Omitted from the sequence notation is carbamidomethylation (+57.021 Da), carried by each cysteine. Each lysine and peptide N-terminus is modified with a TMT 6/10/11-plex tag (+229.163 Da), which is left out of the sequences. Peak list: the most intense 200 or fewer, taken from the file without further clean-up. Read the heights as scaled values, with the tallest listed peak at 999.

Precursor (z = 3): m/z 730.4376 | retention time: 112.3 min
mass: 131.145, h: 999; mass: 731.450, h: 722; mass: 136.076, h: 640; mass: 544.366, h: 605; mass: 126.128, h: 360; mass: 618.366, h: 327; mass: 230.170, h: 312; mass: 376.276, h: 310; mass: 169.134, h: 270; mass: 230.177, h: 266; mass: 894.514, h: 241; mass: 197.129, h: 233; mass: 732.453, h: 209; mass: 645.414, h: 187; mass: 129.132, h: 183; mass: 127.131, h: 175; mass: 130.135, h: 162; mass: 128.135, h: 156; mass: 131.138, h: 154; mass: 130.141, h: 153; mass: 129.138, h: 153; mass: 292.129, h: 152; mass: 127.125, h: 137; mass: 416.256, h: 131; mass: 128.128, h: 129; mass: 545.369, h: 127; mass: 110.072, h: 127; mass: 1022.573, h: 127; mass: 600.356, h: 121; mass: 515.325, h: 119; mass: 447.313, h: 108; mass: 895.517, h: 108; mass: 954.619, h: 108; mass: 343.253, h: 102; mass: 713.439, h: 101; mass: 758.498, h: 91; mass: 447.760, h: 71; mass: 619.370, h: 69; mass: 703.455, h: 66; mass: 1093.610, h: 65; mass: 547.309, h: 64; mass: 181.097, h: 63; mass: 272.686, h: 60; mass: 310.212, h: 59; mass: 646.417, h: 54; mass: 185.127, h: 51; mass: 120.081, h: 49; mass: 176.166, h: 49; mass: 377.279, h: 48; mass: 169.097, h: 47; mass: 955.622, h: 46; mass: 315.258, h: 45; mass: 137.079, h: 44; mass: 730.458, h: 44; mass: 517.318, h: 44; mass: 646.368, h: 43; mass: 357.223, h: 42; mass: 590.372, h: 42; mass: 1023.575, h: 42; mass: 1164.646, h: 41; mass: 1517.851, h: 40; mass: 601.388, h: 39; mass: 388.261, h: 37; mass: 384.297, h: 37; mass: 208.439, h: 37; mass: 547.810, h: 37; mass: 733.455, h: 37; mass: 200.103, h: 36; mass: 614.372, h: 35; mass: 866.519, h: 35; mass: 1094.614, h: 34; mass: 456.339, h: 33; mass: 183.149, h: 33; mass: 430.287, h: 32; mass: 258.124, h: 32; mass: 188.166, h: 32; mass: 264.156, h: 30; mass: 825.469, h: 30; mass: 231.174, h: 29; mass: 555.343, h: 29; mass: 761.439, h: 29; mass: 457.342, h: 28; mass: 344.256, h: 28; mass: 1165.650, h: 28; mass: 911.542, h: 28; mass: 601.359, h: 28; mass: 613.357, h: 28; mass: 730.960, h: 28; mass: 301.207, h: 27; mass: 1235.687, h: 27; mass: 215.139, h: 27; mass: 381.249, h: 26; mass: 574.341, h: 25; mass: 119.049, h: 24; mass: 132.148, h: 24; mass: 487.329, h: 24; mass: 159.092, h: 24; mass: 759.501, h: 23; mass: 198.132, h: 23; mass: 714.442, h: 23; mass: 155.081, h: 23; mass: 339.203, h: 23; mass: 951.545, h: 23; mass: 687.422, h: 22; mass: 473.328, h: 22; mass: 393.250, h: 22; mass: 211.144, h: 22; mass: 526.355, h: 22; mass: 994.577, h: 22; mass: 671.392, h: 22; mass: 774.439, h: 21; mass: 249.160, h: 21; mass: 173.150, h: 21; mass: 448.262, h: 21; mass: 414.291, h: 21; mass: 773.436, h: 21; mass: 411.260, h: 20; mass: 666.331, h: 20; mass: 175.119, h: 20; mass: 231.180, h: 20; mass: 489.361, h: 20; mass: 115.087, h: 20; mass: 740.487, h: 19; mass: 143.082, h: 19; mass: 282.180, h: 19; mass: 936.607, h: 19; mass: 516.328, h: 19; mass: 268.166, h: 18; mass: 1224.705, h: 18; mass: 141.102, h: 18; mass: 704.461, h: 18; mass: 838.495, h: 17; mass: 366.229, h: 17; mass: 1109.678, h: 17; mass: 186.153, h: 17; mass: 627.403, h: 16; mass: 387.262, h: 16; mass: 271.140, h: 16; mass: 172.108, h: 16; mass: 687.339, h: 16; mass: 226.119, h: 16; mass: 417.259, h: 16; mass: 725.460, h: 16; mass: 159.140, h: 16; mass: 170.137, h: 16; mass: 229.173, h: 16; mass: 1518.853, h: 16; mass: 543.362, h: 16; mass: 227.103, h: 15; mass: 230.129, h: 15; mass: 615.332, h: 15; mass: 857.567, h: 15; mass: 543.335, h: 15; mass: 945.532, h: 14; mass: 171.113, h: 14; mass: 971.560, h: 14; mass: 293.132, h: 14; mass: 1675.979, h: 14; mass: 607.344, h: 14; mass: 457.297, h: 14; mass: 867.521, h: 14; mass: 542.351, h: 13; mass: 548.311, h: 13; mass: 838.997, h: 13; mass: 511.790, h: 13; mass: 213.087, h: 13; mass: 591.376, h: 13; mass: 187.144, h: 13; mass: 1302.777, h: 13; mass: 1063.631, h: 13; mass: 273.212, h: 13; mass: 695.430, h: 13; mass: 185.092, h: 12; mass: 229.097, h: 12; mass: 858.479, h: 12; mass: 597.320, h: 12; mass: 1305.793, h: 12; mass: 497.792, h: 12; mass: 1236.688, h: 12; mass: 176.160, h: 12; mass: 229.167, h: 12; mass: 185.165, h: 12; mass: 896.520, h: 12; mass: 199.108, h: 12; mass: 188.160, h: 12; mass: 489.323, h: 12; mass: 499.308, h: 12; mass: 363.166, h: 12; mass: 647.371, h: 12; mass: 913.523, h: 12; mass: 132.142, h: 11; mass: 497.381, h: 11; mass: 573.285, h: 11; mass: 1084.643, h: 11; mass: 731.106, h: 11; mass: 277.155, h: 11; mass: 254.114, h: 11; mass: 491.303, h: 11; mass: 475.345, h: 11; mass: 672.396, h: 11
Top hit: ISSTLYQAAAPVLTPAK, confident, 99%
Modified residues: only the fixed ones
Share of listed intensity explained: 69%
Protein: Dolichyl-diphosphooligosaccharide--protein glycosyltransferase subunit KCP2 (KRTCAP2, Q8N6L1)
Protein positions: 111-127
Organism: Homo sapiens
Measured neutral mass: 2188.291 Da
Peak assignments: 131.145 reporter ion | 136.076 imm. Y | 544.366 y3 | 126.128 reporter ion | 618.366 b4 | 230.170 tag ion | 376.276 y1 | 169.134 int(PV-CO) | 894.514 b6 | 197.129 int(PV) | 645.414 y4 | 129.132 reporter ion | 127.131 reporter ion | 130.135 reporter ion | 128.135 reporter ion | 131.138 reporter ion | 130.141 reporter ion | 129.138 reporter ion | 292.129 int(YQ) | 127.125 reporter ion | 128.128 reporter ion | 545.369 y3 isotope | 1022.573 b7 | 600.356 b4-H2O | 447.313 y2 | 895.517 b6 isotope | 954.619 y7 | 343.253 b1 | 713.439 b5-H2O | 758.498 y5 | 619.370 b4 isotope | 1093.610 b8 | 181.097 int(TP-H2O) | 272.686 y3 2+ | 310.212 int(PVL) | 646.417 y4 isotope | 377.279 y1 isotope | 169.097 int(AP) | 955.622 y7 isotope | 315.258 a1 | 137.079 imm. Y isotope | 517.318 b3 | 590.372 a4 | 1023.575 b7 isotope | 1164.646 b9 | 200.103 int(QA) | 866.519 a6 | 1094.614 b8 isotope | 430.287 b2 | 231.174 tag ion isotope | 344.256 b1 isotope | 1165.650 b9 isotope | 601.359 b4-H2O isotope | 1235.687 b10 | 215.139 int(TL) | 381.249 int(APVL) | 132.148 reporter ion isotope | 759.501 y5 isotope | 198.132 int(PV) isotope | 714.442 b5-H2O isotope | 339.203 int(AAPV) | 526.355 y3-H2O | 994.577 a7 | 249.160 int(LY-CO) | 411.260 int(PVLT) | 115.087 int(AA-CO) | 740.487 y5-H2O | 143.082 int(AA) | 936.607 y7-H2O | 268.166 int(APV) | 141.102 int(AP-CO) | 627.403 y4-H2O | 271.140 int(QAA) | 172.108 int(QA-CO) | 170.137 int(PV-CO) isotope | 857.567 y6 | 171.113 int(TP-CO) | 293.132 int(YQ) isotope | 867.521 a6 isotope | 591.376 a4 isotope | 187.144 int(TL-CO) | 1236.688 b10 isotope | 896.520 b6 2nd isotope | 199.108 int(TP) | 489.323 a3 | 499.308 b3-H2O | 363.166 int(YQA) | 132.142 reporter ion isotope | 277.155 int(LY)

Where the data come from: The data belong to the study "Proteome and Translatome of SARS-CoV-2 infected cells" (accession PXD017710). Taxon: Homo sapiens. Experimental condition: run type: fraction series; material: cells; fraction: 7. Proteins were cut into peptides with trypsin. Instrument: Q Exactive HF; fragmentation: HCD.